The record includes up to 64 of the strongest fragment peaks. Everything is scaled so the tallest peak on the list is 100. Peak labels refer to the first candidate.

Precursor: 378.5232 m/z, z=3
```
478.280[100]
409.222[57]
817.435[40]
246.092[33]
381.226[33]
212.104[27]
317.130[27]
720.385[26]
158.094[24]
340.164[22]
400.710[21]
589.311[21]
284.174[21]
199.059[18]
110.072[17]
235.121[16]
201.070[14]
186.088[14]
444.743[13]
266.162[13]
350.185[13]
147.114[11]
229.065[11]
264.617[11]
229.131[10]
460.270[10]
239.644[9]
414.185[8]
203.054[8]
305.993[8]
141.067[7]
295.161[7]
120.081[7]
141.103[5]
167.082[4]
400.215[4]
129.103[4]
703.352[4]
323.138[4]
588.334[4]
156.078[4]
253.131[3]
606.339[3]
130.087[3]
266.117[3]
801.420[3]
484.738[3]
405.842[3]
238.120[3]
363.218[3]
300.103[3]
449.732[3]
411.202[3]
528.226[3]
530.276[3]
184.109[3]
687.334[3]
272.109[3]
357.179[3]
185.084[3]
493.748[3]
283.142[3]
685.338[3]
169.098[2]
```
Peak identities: y4 = 478.280; y7 2+ = 409.222; y7 = 817.435; b2 = 246.092; y3 = 381.226; internal PN = 212.104; b3 = 317.130; y6 = 720.385; internal NA-CO = 158.094; internal PNQ = 340.164; y7-NH3 2+ = 400.710; y5-NH3 = 589.311; y2 = 284.174; immonium H = 110.072; internal PH = 235.121; internal NA = 186.088; y8 2+ = 444.743; y2-H2O = 266.162; y1 = 147.114; b2-NH3 = 229.065; y4-H2O = 460.270; y4 2+ = 239.644; b4 = 414.185; y5-NH3 2+ = 295.161; internal AP-CO = 141.103; y1-H2O = 129.103; y6-NH3 = 703.352; y5 = 606.339; y1-NH3 = 130.087; y3-H2O = 363.218; b3-NH3 = 300.103; internal APNQ = 411.202; b5 = 528.226; internal PN-CO = 184.109; internal NAP = 283.142; internal AP = 169.098
Candidate sequences: {"MNAPNQPPHK": "99%"}
PTMs: none
Molecular formula: C48H76N16O14S
Calculated monoisotopic mass: 1132.5448 Da
Precursor mass error: +2.6 ppm
Cleavages seen: 8 of 9
Protein match: Mitogen-activated protein kinase kinase kinase 4 (MAP3K4, Q9Y6R4)
Species: Homo sapiens
Neutral mass: 1132.548 Da
Residues the ladder does not order: M1-N2

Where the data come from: Sample source (organism): Homo sapiens. The peptides result from digestion with trypsin. Fragmentation: HCD.